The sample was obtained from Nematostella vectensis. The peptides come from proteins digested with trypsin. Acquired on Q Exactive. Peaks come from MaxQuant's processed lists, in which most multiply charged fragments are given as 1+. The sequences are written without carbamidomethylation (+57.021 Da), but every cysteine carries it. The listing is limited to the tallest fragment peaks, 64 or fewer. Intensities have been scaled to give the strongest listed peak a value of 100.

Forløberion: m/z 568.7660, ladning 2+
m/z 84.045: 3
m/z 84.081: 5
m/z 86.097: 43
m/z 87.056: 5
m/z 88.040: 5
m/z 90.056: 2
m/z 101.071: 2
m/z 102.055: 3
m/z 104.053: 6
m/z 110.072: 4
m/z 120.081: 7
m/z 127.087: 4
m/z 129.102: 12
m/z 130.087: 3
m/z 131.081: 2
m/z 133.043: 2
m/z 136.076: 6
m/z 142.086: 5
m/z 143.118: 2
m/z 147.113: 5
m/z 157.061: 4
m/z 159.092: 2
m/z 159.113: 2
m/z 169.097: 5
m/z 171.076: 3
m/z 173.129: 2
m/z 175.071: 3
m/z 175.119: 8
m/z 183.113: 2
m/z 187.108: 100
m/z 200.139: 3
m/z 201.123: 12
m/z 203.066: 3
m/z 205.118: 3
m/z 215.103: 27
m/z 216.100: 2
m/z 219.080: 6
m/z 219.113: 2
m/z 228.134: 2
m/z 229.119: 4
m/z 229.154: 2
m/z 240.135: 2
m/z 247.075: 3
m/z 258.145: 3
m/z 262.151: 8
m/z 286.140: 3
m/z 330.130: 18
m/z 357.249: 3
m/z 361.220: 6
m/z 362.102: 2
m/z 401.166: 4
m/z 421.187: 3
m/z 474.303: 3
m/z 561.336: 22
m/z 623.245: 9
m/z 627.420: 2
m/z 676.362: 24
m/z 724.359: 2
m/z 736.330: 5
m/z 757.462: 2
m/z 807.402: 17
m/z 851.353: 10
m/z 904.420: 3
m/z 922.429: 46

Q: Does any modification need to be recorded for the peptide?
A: None.

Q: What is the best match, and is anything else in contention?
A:
1) DVDMDSLVSR (confidence 99%)

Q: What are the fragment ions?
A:
  86.097 imm L/I
  88.040 a1
  104.053 imm M
  173.129 SL-28 internal
  175.071 DS-28 internal
  175.119 y1
  183.113 SL-18 internal
  187.108 a2
  201.123 SL internal
  203.066 DS internal
  215.103 b2
  219.080 DM-28 internal
  247.075 DM internal
  262.151 y2
  330.130 b3
  361.220 y3
  362.102 DMD internal
  474.303 y4
  561.336 y5
  676.362 y6
  807.402 y7
  904.420 y8-18
  922.429 y8